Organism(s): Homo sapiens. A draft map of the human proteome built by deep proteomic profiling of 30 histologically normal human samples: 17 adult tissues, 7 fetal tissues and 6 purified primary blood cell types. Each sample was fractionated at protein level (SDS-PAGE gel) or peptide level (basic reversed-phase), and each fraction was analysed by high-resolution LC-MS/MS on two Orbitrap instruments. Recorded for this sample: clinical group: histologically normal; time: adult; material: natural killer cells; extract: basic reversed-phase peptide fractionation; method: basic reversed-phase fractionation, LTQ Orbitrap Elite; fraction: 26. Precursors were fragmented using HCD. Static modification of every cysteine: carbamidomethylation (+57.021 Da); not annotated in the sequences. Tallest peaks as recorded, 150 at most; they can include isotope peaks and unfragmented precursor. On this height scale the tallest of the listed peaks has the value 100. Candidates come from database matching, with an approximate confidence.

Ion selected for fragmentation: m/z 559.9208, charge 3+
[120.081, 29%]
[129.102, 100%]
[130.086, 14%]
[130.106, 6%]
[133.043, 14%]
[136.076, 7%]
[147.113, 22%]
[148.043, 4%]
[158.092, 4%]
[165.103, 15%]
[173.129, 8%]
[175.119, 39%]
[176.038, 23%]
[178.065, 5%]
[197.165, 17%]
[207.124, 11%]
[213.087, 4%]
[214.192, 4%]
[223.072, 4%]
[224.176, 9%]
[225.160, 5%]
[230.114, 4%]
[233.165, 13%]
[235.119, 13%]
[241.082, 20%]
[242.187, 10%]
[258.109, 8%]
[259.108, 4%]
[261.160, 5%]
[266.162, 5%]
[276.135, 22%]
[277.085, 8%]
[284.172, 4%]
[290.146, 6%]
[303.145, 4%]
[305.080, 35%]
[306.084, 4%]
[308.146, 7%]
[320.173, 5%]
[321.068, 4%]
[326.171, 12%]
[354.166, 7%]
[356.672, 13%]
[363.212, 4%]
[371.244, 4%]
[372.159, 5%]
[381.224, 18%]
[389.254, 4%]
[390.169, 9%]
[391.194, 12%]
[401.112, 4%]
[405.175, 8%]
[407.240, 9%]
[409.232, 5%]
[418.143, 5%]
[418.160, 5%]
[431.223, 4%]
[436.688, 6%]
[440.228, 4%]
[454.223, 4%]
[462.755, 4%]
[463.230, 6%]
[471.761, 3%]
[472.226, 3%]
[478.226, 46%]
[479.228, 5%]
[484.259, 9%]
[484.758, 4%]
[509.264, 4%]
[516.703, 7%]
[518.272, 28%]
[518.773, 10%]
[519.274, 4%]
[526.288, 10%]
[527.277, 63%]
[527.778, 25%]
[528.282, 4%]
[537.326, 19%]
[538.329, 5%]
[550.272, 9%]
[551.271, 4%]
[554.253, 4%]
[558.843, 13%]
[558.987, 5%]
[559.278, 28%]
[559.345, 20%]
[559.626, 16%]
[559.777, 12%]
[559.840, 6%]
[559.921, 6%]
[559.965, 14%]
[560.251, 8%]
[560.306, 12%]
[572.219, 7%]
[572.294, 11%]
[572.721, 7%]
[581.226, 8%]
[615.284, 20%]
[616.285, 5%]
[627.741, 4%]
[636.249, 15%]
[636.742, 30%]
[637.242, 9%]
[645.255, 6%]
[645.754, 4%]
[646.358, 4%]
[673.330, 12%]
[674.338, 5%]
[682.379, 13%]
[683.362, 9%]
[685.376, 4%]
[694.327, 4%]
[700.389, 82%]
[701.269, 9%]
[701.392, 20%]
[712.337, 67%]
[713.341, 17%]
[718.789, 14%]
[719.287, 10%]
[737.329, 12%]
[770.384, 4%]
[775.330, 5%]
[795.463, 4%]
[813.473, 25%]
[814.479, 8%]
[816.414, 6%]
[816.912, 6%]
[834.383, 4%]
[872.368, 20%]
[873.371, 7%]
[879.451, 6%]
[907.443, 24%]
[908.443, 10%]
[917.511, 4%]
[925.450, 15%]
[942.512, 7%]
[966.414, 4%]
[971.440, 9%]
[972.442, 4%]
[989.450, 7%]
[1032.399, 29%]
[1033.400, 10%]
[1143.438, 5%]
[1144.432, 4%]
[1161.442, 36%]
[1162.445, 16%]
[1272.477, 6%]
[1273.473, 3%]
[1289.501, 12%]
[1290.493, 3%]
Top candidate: KLFQECCPHSTDR
Probability correct: 99%
Precursor error: +0.4 ppm
Explained intensity: 36%
Backbone bonds with an ion: 12 of 12
Species: Homo sapiens
Precursor neutral mass: 1676.741 Da
Matched peaks: 120.081 F immonium; 133.043 C(cam) immonium; 158.092 y(1)-NH3; 175.119 y(1); 214.192 a(2); 224.176 b(2)-H2O; 225.160 b(2)-NH3; 242.187 b(2); 290.146 y(2); 308.146 y(5)²⁺; 356.672 y(6)²⁺; 371.244 b(3)-H2O; 389.254 b(3); 391.194 y(3); 405.175 internal FQE; 418.143 internal QEC; 436.688 y(7)²⁺; 478.226 y(4); 479.228 y(4) 13C; 516.703 y(8)²⁺; 559.921 parent³⁺; 560.251 parent³⁺ 13C; 572.219 y(9)-H2O²⁺; 572.721 y(9)-H2O²⁺ 13C; 581.226 y(9)²⁺; 615.284 y(5); 616.285 y(5) 13C; 636.249 y(10)-H2O²⁺; 636.742 y(10)-NH3²⁺; 637.242 y(10)-NH3²⁺ 13C; 645.255 y(10)²⁺; 645.754 y(10)²⁺ 13C; 646.358 b(5); 694.327 y(6)-H2O; 712.337 y(6); 713.341 y(6) 13C; 718.789 y(11)²⁺; 719.287 y(11)²⁺ 13C; 775.330 y(12)²⁺; 872.368 y(7); 873.371 y(7) 13C; 966.414 b(7); 1032.399 y(8); 1033.400 y(8) 13C; 1143.438 y(9)-H2O; 1144.432 y(9)-H2O 13C; 1161.442 y(9); 1162.445 y(9) 13C; 1272.477 y(10)-NH3; 1273.473 y(10)-NH3 13C; 1289.501 y(10)